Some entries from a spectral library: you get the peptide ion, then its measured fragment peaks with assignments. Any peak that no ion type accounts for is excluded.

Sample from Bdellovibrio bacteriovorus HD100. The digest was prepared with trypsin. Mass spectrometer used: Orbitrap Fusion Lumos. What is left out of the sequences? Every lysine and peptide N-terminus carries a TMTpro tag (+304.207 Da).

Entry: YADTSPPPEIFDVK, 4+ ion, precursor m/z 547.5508
(842.419 503) b5 | (665.412 281) y3 | (654.340 395) b3 | (625.364 227) y8^2+ iso1 | (624.859 205) y8^2+ | (550.388 244) y2 | (539.313 231) b2 | (468.277 160) b1 |
(451.318 1000) y1 | (421.206 335) internal-PPPE | (305.212 192) tag ion | (120.080 322) imm. F
Estimated confidence: 0.99

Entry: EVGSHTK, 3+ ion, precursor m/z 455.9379
(932.543 39) y6 | (914.530 22) y6-H2O | (833.478 72) y5 | (815.466 38) y5-H2O | (814.436 53) b5 | (796.426 20) b5-H2O | (786.446 56) a5 | (776.457 37) y4 |
(758.447 23) y4-H2O | (677.379 815) b4 | (659.369 308) b4-H2O | (649.384 292) a4 | (590.347 466) b3 | (552.368 1000) y2 | (533.325 167) b2 | (466.778 125) y6^2+ |
(458.245 108) b6^2+ | (457.773 72) y6-H2O^2+ | (451.320 549) y1 | (449.934 420) prec-H2O^3+ | (434.257 396) b1 | (407.723 136) b5^2+ | (398.718 91) b5-H2O^2+ | (388.733 49) y4^2+ |
(379.726 51) y4-H2O^2+ | (345.217 140) y3^2+ | (336.212 243) y3-H2O^2+ | (305.214 104) tag ion | (282.119 19) internal-GSH | (239.114 29) internal-HT | (225.098 47) internal-SH | (110.071 686) imm. H
Estimated confidence: 0.99